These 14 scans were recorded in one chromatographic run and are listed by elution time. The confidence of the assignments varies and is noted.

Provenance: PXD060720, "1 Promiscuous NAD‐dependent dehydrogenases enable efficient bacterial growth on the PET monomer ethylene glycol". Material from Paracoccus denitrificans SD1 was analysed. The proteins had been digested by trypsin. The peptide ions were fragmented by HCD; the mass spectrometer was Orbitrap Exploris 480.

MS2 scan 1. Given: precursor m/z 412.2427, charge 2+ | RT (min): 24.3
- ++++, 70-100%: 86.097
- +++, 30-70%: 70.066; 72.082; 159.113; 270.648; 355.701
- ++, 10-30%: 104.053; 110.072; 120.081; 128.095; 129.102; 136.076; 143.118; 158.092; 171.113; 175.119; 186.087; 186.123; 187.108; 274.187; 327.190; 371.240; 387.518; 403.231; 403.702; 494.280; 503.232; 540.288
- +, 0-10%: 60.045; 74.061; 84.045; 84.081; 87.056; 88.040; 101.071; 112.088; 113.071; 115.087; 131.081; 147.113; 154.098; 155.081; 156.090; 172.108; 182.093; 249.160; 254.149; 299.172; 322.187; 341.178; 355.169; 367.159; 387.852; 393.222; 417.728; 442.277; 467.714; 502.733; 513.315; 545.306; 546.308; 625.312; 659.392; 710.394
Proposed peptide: NAGPLVPR
Reliability: 70%
Matched peaks: 175.119: y1; 371.240: y3; 186.087: b2; 87.056: a1; 158.092: a2; 403.231: parent-H2O++; 70.066: imm P; 72.082: imm V; 86.097: imm L/I; 112.088: imm R-NH3

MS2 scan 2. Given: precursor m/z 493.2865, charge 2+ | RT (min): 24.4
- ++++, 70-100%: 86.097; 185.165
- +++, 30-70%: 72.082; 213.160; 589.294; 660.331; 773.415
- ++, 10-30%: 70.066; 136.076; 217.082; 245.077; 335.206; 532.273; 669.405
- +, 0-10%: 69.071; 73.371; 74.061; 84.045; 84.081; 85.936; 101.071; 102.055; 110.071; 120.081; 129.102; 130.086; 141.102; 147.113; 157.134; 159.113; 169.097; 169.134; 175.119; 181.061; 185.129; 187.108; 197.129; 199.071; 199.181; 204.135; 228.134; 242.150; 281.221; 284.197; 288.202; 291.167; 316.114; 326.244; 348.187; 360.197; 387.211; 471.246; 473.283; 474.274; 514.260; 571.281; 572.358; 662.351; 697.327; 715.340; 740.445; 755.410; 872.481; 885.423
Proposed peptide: IVIAGPSGSGK
Reliability: 99%
Explained intensity: 73%
Order not shown by the fragments: P6-S7
Matched peaks: 147.113: y1; 204.135: y2; 291.167: y3; 348.187: y4; 532.273: y6; 589.294: y7; 660.331: y8; 773.415: y9; 387.211: y9++; 872.481: y10; 213.160: b2; 326.244: b3; 129.102: y1-H2O; 130.086: y1-NH3; 187.108: y2-NH3; 514.260: y6-H2O; 571.281: y7-H2O; 755.410: y9-H2O; 185.165: a2; 157.134: int. IA-CO; 185.129: int. IA; 242.150: int. IAG; 284.197: int. VIA; 70.066: imm P; 72.082: imm V; 84.081: imm K-NH3; 86.097: imm L/I
Another precursor seems to contribute: DEAPVLNAR, charge 2, m/z 492.76; its peaks: 175.119: y1; 245.077: b2; 316.114: b3; 360.197: y3; 473.283: y4; 669.405: y6; 740.445: y7

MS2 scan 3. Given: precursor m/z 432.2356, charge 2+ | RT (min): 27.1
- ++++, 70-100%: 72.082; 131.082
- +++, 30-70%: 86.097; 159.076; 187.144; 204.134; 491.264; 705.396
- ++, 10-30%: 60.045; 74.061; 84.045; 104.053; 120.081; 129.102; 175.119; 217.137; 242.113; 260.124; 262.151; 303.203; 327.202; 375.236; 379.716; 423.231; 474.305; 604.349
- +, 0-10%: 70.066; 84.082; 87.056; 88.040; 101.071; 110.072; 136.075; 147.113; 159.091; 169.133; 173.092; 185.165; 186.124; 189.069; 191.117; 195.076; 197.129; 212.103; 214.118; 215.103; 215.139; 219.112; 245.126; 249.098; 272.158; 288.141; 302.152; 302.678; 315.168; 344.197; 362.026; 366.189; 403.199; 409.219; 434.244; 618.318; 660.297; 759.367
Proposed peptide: SATLGMVGK
Reliability: 99%
Explained intensity: 72%
Order not shown by the fragments: S1-A2
Matched peaks: 147.113: y1; 204.134: y2; 303.203: y3; 434.244: y4; 491.264: y5; 604.349: y6; 302.678: y6++; 705.396: y7; 159.076: b2; 260.124: b3; 129.102: y1-H2O; 186.124: y2-H2O; 344.197: y7-H2O++; 379.716: y8-H2O++; 242.113: b3-H2O; 60.045: a1; 131.082: a2; 423.231: parent-H2O++; 173.092: int. AT; 187.144: int. TL-CO; 189.069: int. GM; 197.129: int. TL-H2O; 215.139: int. TL; 272.158: int. TLG; 302.152: int. LGM; 403.199: int. TLGM; 72.082: imm V; 74.061: imm T; 84.082: imm K-NH3; 86.097: imm L/I; 104.053: imm M

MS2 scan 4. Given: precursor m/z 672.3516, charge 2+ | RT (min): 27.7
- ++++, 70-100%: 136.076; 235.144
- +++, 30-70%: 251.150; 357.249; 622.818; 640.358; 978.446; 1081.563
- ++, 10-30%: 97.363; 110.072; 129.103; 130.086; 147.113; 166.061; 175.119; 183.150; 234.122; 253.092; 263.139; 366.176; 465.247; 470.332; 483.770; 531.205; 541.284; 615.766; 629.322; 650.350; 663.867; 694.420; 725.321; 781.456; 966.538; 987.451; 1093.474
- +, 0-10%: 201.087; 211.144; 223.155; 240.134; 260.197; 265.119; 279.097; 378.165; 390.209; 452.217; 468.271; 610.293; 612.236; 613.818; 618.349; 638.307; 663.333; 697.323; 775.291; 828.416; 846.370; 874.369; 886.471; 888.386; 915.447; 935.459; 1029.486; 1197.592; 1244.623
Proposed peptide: VYDGQSSHLPIK
Reliability: 99%
Explained intensity: 55%
Order not shown by the fragments: G4-Q5, S7-H8
Matched peaks: 147.113: y1; 260.197: y2; 357.249: y3; 470.332: y4; 694.420: y6; 781.456: y7; 966.538: y9; 483.770: y9++; 1081.563: y10; 541.284: y10++; 1244.623: y11; 622.818: y11++; 263.139: b2; 378.165: b3; 874.369: b8; 987.451: b9; 1197.592: b11; 129.103: y1-H2O; 130.086: y1-NH3; 613.818: y11-H2O++; 235.144: a2; 846.370: a8; 183.150: int. LP-CO; 211.144: int. LP; 279.097: int. YD; 110.072: imm H; 136.076: imm Y
Another precursor seems to contribute: IHDPQDFQGMR, charge 2, m/z 672.31; its peaks: 175.119: y1; 251.150: b2; 366.176: b3; 638.307: y5; 978.446: y8; 1093.474: y9

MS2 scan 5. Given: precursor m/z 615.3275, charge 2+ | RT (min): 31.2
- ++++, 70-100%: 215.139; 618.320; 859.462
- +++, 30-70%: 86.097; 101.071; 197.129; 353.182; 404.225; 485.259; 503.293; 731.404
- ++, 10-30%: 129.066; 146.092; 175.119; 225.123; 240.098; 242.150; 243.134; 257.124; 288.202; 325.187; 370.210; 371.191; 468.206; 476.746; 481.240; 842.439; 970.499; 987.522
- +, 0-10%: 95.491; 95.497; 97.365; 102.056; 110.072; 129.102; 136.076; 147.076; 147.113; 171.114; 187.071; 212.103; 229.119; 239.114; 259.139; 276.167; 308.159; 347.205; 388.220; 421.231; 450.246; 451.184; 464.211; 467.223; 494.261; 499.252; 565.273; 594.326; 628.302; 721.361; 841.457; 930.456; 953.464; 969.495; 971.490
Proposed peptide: EIQQIDVGATR
Reliability: 99%
Explained intensity: 82%
Order not shown by the fragments: E1-I2
Matched peaks: 175.119: y1; 276.167: y2; 347.205: y3; 404.225: y4; 503.293: y5; 618.320: y6; 731.404: y7; 859.462: y8; 987.522: y9; 494.261: y9++; 243.134: b2; 371.191: b3; 499.252: b4; 259.139: y2-NH3; 841.457: y8-H2O; 842.439: y8-NH3; 421.231: y8-H2O++; 970.499: y9-NH3; 485.259: y9-H2O++; 225.123: b2-H2O; 353.182: b3-H2O; 481.240: b4-H2O; 594.326: b5-H2O; 102.056: a1; 215.139: a2; 129.066: int. GA; 229.119: int. ID; 242.150: int. IQ; 257.124: int. QQ; 370.210: int. IQQ; 86.097: imm L/I; 101.071: imm Q

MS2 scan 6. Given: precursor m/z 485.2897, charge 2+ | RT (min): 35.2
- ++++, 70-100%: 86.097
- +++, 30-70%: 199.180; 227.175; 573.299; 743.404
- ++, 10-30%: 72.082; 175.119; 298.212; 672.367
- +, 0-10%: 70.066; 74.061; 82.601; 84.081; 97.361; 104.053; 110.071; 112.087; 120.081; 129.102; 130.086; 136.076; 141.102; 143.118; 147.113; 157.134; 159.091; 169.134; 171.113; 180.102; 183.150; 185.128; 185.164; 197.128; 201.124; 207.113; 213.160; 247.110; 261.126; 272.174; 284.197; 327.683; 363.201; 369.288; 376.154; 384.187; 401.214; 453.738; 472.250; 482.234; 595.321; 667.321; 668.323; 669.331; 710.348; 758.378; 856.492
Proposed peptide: LLAVTAPER
Reliability: 99%
Explained intensity: 82%
Order not shown by the fragments: P7-E8
Matched peaks: 175.119: y1; 401.214: y3; 472.250: y4; 573.299: y5; 672.367: y6; 743.404: y7; 856.492: y8; 227.175: b2; 298.212: b3; 384.187: y3-NH3; 327.683: y6-H2O++; 363.201: y7-H2O++; 199.180: a2; 143.118: int. AV-CO; 157.134: int. LA-CO; 171.113: int. AV; 185.128: int. LA; 201.124: int. VT; 284.197: int. LAV; 70.066: imm P; 72.082: imm V; 74.061: imm T; 86.097: imm L/I; 112.087: imm R-NH3

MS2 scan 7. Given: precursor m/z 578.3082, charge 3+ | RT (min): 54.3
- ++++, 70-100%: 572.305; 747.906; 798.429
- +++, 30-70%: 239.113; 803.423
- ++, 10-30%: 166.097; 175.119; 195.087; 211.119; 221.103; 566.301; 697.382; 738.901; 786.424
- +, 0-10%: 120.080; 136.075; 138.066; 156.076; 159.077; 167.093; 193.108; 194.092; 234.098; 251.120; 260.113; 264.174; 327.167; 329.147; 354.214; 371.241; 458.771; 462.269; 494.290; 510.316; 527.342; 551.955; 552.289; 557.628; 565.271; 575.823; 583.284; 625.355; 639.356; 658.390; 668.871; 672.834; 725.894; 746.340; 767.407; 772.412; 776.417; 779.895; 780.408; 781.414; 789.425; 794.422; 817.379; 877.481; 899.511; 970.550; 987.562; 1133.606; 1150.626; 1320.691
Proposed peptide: HTTGSVYAIFERPVR
Reliability: 99%
Explained intensity: 75%
Order not shown by the fragments: I9-E11, P13-V14
Matched peaks: 175.119: y1; 371.241: y3; 527.342: y4; 264.174: y4++; 458.771: y7++; 987.562: y8; 494.290: y8++; 1150.626: y9; 575.823: y9++; 625.355: y10++; 668.871: y11++; 697.382: y12++; 747.906: y13++; 798.429: y14++; 239.113: b2; 583.284: b6; 746.340: b7; 817.379: b8; 779.895: b14++; 354.214: y3-NH3; 510.316: y4-NH3; 639.356: y5-NH3; 786.424: y6-NH3; 899.511: y7-NH3; 970.550: y8-NH3; 1133.606: y9-NH3; 738.901: y13-H2O++; 789.425: y14-H2O++; 221.103: b2-H2O; 565.271: b6-H2O; 672.834: b12-H2O++; 211.119: a2; 572.305: parent-H2O+++; 159.077: int. TG; 120.080: imm F; 136.075: imm Y

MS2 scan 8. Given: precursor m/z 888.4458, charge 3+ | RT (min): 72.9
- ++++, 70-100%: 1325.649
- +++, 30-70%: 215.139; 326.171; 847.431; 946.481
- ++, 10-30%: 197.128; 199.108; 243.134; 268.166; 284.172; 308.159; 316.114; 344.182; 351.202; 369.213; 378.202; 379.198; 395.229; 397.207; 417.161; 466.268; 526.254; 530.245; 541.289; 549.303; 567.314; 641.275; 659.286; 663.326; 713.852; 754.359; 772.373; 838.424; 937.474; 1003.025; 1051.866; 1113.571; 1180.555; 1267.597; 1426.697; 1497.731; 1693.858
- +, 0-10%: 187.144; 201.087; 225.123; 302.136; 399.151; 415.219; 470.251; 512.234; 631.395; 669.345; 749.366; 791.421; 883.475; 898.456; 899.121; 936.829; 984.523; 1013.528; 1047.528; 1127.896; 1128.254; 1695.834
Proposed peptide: ELTAEDLPTPVATPDETTLQAWHK
Reliability: 99%
Explained intensity: 80%
Order not shown by the fragments: E1-L2, E5-D6, P8-T9, P10-V11, P14-D15, T18-L19, H23-K24
Matched peaks: 284.172: y2; 470.251: y3; 541.289: y4; 669.345: y5; 883.475: y7; 984.523: y8; 1113.571: y9; 1325.649: y11; 663.326: y11++; 1426.697: y12; 713.852: y12++; 1497.731: y13; 749.366: y13++; 1693.858: y15; 847.431: y15++; 946.481: y17++; 1003.025: y18++; 243.134: b2; 344.182: b3; 415.219: b4; 659.286: b6; 772.373: b7; 838.424: y15-H2O++; 937.474: y17-H2O++; 225.123: b2-H2O; 326.171: b3-H2O; 397.207: b4-H2O; 526.254: b5-H2O; 641.275: b6-H2O; 754.359: b7-H2O; 215.139: a2; 197.128: int. PV; 199.108: int. PT; 201.087: int. AE; 268.166: int. PVA; 302.136: int. TAE; 316.114: int. AED; 369.213: int. TPVA; 395.229: int. PTPV; 417.161: int. TAED; 466.268: int. PTPVA; 567.314: int. PTPVAT

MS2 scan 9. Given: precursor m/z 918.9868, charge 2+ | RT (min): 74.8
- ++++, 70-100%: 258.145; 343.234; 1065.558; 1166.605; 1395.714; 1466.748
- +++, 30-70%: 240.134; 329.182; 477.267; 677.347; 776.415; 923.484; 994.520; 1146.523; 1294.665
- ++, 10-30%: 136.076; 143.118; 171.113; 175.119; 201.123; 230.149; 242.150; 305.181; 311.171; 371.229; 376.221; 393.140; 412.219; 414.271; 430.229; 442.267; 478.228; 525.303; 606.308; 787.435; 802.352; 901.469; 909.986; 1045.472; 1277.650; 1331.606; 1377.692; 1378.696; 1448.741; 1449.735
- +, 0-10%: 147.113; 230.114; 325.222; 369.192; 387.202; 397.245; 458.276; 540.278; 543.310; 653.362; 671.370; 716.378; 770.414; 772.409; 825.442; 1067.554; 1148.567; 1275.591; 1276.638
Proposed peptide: LSGIATQTAAFVAETAGTK
Reliability: 99%
Explained intensity: 76%
Order not shown by the fragments: L1-S2, G17-T18
Matched peaks: 147.113: y1; 305.181: y3; 376.221: y4; 477.267: y5; 606.308: y6; 677.347: y7; 776.415: y8; 923.484: y9; 994.520: y10; 1065.558: y11; 1166.605: y12; 1294.665: y13; 1395.714: y14; 1466.748: y15; 201.123: b2; 258.145: b3; 371.229: b4; 442.267: b5; 543.310: b6; 671.370: b7; 1377.692: y14-H2O; 1378.696: y14-NH3; 1448.741: y15-H2O; 240.134: b3-H2O; 525.303: b6-H2O; 653.362: b7-H2O; 825.442: b9-H2O; 230.149: a3; 343.234: a4; 414.271: a5; 909.986: parent-H2O++; 143.118: int. GI-CO; 171.113: int. GI; 230.114: int. TQ; 242.150: int. GIA; 329.182: int. SGIA; 1449.735: y15-H2O M+1
Another precursor seems to contribute: YGGDLGQTGSVSFMFDR, charge 2, m/z 918.92; its peaks: 175.119: y1; 393.140: b4; 802.352: y6; 1045.472: y9; 1146.523: y10; 1331.606: y12

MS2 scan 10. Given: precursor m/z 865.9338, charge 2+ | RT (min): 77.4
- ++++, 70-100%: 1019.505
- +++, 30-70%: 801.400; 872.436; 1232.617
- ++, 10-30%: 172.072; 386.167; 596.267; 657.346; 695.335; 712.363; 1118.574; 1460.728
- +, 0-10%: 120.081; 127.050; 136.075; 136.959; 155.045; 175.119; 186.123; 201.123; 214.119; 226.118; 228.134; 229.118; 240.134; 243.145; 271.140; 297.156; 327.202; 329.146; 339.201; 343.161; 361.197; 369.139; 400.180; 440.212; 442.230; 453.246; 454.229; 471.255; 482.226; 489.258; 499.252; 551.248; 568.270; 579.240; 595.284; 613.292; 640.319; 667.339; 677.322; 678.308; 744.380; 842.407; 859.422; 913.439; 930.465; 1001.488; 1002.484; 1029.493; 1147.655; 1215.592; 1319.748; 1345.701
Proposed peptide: GNVDLNVFAGSPAQWR
Reliability: 99%
Explained intensity: 89%
Order not shown by the fragments: G1-N2, P12-A13
Matched peaks: 175.119: y1; 361.197: y2; 489.258: y3; 657.346: y5; 744.380: y6; 801.400: y7; 872.436: y8; 1019.505: y9; 1118.574: y10; 1232.617: y11; 1345.701: y12; 1460.728: y13; 172.072: b2; 271.140: b3; 386.167: b4; 499.252: b5; 613.292: b6; 712.363: b7; 930.465: b9; 640.319: y5-NH3; 1001.488: y9-H2O; 1002.484: y9-NH3; 1215.592: y11-NH3; 155.045: b2-NH3; 369.139: b4-NH3; 482.226: b5-NH3; 595.284: b6-H2O; 596.267: b6-NH3; 695.335: b7-NH3; 842.407: b8-NH3; 913.439: b9-NH3; 243.145: a3; 471.255: a5; 186.123: int. NV-CO; 201.123: int. DL-CO; 214.119: int. NV; 228.134: int. LN; 229.118: int. DL; 297.156: int. PAQ; 327.202: int. LNV; 329.146: int. NVD; 343.161: int. DLN; 442.230: int. NVDL; 120.081: imm F

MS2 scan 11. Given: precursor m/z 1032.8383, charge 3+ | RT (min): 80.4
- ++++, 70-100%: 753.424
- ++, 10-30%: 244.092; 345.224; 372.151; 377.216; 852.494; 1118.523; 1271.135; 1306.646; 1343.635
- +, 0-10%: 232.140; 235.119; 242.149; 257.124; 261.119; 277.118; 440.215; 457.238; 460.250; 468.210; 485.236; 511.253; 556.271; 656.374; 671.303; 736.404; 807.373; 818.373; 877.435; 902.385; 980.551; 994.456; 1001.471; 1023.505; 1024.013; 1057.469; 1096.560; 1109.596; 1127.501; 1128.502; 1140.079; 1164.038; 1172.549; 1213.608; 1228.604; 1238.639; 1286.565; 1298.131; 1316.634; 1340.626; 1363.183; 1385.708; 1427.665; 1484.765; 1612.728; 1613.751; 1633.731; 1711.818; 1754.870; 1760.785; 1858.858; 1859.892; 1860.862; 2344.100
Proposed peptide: DGAQLADFSGRPQPGDVFEEQVPPVDLGR
Reliability: 99%
Explained intensity: 85%
Order not shown by the fragments: D1-A3, G10-R11, P12-Q13, P14-D16, P24-V25, G28-R29
Matched peaks: 232.140: y2; 345.224: y3; 460.250: y4; 656.374: y6; 753.424: y7; 377.216: y7++; 852.494: y8; 980.551: y9; 1109.596: y10; 1238.639: y11; 1385.708: y12; 1484.765: y13; 877.435: y16++; 1096.560: y20++; 1140.079: y21++; 1213.608: y22++; 1271.135: y23++; 1306.646: y24++; 1363.183: y25++; 244.092: b3; 372.151: b4; 485.236: b5; 556.271: b6; 671.303: b7; 818.373: b8; 1118.523: b11; 1343.635: b13; 1612.728: b16; 1711.818: b17; 1858.858: b18; 994.456: b19++; 2344.100: b22; 1172.549: b22++; 736.404: y7-NH3; 1298.131: y24-NH3++; 468.210: b5-NH3; 1164.038: b22-NH3++; 457.238: a5; 242.149: int. QL; 257.124: int. GAQ; 277.118: int. FE

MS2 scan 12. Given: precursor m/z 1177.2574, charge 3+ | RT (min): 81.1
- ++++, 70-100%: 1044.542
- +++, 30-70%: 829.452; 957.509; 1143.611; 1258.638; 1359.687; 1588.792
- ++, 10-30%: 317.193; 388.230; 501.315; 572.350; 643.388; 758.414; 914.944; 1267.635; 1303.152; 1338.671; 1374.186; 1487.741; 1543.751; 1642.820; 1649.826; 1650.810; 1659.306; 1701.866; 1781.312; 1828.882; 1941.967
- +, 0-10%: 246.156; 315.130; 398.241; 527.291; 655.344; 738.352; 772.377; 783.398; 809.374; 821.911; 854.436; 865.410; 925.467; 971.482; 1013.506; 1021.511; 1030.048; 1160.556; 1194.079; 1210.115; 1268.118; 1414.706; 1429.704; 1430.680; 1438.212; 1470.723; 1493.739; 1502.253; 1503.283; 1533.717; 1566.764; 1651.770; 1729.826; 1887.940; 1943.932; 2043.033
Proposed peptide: VIGQEQQAAADRFEVGEITQTDVSQADAALAAAR
Reliability: 99%
Explained intensity: 85%
Order not shown by the fragments: V1-I2, G3-Q4, A10-D11, G16-E17, A33-R34
Matched peaks: 246.156: y2; 317.193: y3; 388.230: y4; 501.315: y5; 572.350: y6; 643.388: y7; 758.414: y8; 829.452: y9; 957.509: y10; 1044.542: y11; 1143.611: y12; 1258.638: y13; 1359.687: y14; 1487.741: y15; 1588.792: y16; 1701.866: y17; 1887.940: y19; 1210.115: y23++; 1303.152: y25++; 1338.671: y26++; 1374.186: y27++; 1438.212: y28++; 1502.253: y29++; 1566.764: y30++; 1659.306: y32++; 398.241: b4; 655.344: b6; 783.398: b7; 854.436: b8; 925.467: b9; 1267.635: b12; 1414.706: b13; 1543.751: b14; 772.377: b14++; 1642.820: b15; 821.911: b15++; 1828.882: b17; 914.944: b17++; 1941.967: b18; 971.482: b18++; 1194.079: b22++; 1470.723: y15-NH3; 1429.704: y28-NH3++; 1493.739: y29-NH3++; 1013.506: b19-NH3++; 315.130: int. GQE

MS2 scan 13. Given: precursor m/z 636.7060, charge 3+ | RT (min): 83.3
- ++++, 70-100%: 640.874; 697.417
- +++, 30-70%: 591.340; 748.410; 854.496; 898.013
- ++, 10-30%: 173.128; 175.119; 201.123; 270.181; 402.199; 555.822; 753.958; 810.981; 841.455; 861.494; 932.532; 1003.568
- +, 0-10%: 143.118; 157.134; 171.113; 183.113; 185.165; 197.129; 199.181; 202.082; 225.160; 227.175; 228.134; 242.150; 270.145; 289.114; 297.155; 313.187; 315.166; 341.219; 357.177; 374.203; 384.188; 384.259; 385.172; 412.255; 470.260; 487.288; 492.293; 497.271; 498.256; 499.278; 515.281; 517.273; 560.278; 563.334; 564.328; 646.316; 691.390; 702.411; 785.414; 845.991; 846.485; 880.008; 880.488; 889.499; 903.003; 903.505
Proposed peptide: LSSNLLVALRPLAGAGAER
Reliability: 99%
Explained intensity: 76%
Order not shown by the fragments: P11-A13, G14-E18
Matched peaks: 175.119: y1; 560.278: y6; 841.455: y9; 499.278: y10++; 555.822: y11++; 591.340: y12++; 640.874: y13++; 697.417: y14++; 753.958: y15++; 810.981: y16++; 854.496: y17++; 898.013: y18++; 201.123: b2; 402.199: b4; 515.281: b5; 889.499: y18-NH3++; 183.113: b2-H2O; 270.145: b3-H2O; 384.188: b4-H2O; 385.172: b4-NH3; 497.271: b5-H2O; 498.256: b5-NH3; 173.128: a2; 374.203: a4; 487.288: a5; 143.118: int. VA-CO; 171.113: int. VA; 199.181: int. LL-CO; 202.082: int. SN; 227.175: int. LL; 228.134: int. NL; 242.150: int. LAG; 289.114: int. SSN; 297.155: int. SNL-H2O; 313.187: int. LAGA; 315.166: int. SNL; 341.219: int. NLL

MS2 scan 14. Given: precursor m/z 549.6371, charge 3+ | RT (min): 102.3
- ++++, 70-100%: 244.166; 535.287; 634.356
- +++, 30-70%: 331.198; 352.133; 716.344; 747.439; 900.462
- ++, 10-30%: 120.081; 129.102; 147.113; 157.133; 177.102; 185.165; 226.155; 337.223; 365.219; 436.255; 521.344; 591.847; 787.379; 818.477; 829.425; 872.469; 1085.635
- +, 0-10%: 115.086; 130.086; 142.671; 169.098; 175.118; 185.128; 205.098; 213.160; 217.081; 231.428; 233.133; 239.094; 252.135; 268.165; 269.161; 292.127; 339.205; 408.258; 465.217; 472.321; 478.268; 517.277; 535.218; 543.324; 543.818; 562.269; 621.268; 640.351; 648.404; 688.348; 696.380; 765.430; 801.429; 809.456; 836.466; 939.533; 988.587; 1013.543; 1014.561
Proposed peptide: GFM[Oxidation]LPPGLAIVGFSPK
Reliability: 99%
Explained intensity: 90%
Order not shown by the fragments: G1-F2
Matched peaks: 147.113: y1; 244.166: y2; 331.198: y3; 478.268: y4; 535.287: y5; 634.356: y6; 747.439: y7; 818.477: y8; 988.587: y10; 1085.635: y11; 543.324: y11++; 591.847: y12++; 205.098: b2; 352.133: b3; 465.217: b4; 562.269: b5; 716.344: b7; 829.425: b8; 900.462: b9; 1013.543: b10; 129.102: y1-H2O; 130.086: y1-NH3; 226.155: y2-H2O; 517.277: y5-H2O; 365.219: y7-H2O++; 765.430: b8-CH4SO; 836.466: b9-CH4SO; 177.102: a2; 688.348: a7; 801.429: a8; 872.469: a9; 157.133: int. LA-CO; 185.128: int. LA; 185.165: int. IV-CO; 213.160: int. IV; 252.135: int. PPG; 268.165: int. PGL; 292.127: int. GFS; 339.205: int. PGLA; 436.255: int. PPGLA; 120.081: imm F